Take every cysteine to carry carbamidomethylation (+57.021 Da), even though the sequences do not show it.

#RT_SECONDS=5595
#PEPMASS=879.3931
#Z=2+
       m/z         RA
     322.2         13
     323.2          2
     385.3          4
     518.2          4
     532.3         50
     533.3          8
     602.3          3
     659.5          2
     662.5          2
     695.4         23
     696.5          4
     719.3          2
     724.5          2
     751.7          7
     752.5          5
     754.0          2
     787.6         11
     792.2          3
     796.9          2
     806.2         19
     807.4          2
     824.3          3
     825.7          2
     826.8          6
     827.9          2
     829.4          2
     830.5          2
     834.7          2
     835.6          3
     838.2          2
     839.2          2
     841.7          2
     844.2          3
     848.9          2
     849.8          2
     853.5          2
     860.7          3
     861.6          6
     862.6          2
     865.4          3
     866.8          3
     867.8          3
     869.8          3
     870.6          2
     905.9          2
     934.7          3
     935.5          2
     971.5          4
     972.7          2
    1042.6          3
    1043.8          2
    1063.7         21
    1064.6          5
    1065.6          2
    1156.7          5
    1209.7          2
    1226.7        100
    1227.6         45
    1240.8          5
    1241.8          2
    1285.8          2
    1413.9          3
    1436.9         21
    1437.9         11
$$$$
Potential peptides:
1) AICQEGKFEYPICE(me) (prob. 0.90)
Modified residues: methylation on E14; Elemental formula: C77H116N18O25S2; Matched intensity: 70%; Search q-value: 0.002; Observed mass: 1756.772 Da; Residues the ladder does not order: I2-E5, G6-K7, F8-E9, C13-E14
Fragment matches:
| m/z | ion |
|---|---|
| 1226.7 | b10 |
| 532.3 | y4 |
| 1227.6 | b10 iso1 |
| 695.4 | y5 |
| 1436.9 | b12 |
| 1063.7 | b9 |
| 322.2 | y2 |
| 1437.9 | b12 iso1 |
| 787.6 | b7 |
| 533.3 | y4 iso1 |
| 1064.6 | b9 iso1 |
| 1156.7 | y9 |
| 696.5 | y5 iso1 |
| 971.5 | y7 |
| 844.2 | y13++ |
| 602.3 | b5 |
| 662.5 | b11++ |
| 972.7 | y7 iso1 |

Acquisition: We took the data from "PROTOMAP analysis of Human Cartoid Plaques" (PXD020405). This one is from Homo sapiens. The sample: material: carotid atherosclerotic plaque tissue; clinical group: carotid atherosclerosis; method: SDS-PAGE in-gel tryptic digest, label-free LC-MS/MS; fraction: gel band 8. Proteolytic enzyme: trypsin. The experiment used CID for fragmentation. Fragment masses are of low resolution, good to about 0.5 m/z.